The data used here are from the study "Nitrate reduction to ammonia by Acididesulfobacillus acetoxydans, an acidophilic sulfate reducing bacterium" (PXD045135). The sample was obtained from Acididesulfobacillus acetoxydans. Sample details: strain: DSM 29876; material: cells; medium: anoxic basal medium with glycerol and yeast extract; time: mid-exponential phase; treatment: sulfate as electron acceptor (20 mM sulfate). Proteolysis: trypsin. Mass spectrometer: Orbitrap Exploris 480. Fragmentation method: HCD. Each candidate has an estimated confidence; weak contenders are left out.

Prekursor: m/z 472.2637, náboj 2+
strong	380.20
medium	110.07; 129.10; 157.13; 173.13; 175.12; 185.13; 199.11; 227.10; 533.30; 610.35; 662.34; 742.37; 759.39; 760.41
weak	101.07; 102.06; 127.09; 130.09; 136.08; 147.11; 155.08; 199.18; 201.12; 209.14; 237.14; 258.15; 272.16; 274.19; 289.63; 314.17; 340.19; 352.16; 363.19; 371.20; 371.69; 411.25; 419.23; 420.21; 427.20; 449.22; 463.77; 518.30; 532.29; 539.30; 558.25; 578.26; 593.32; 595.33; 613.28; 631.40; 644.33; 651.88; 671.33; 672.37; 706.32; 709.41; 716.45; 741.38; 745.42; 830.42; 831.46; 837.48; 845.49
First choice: LAPELGSEK
Probability: 99%
Mods: none | Chemical formula: C41H70N10O15 | Theoretical neutral mass: 942.5022 Da | Precursor mass error: +11.3 ppm | Bonds covered: 7 of 8 | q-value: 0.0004 | Taxon: Acididesulfobacillus acetoxydans | Order not shown by the fragments: S7-E8
Peak identities: 147.11 (y1); 363.19 (y3); 420.21 (y4); 533.30 (y5); 662.34 (y6); 759.39 (y7); 380.20 (y7^2+); 830.42 (y8); 185.13 (b2); 129.10 (y1-H2O); 130.09 (y1-NH3); 258.15 (y2-H2O); 644.33 (y6-H2O); 741.38 (y7-H2O); 371.20 (y7-H2O^2+); 371.69 (y7-NH3^2+); 157.13 (a2); 199.11 (internal PE-CO); 227.10 (internal PE); 340.19 (internal PEL); 613.28 (internal PELGSE); 102.06 (E immonium)
Probably co-isolated: HVDPEQVAQHVR, charge 3, m/z 472.25; its peaks: 175.12 (y1); 237.14 (b2); 274.19 (y2); 352.16 (b3); 411.25 (y3); 449.22 (b4); 539.30 (y4); 578.26 (b5); 610.35 (y5); 706.32 (b6); 709.41 (y6); 837.48 (y7)